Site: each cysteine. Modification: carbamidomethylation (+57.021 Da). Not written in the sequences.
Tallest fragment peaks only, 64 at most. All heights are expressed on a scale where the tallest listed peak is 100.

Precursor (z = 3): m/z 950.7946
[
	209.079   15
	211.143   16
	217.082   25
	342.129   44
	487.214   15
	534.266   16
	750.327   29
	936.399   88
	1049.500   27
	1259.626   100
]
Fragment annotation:
750.33: y6
936.40: y7 +W
1259.63: y10 +PLL
217.08: b2 +SE
211.14: internal-LP
342.13: internal-PED
Rank 1: SELAGYASSLPEDLGTPLLWSEEETR, 0.60

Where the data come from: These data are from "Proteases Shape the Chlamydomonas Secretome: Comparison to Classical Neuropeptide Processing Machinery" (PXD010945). The sample material stems from Chlamydomonas reinhardtii. Conditions of this sample: material: soluble secretome of mating gametes; extract: SDS-PAGE gel slice, tryptic digest. Protease: trypsin. Instrument = Orbitrap Fusion.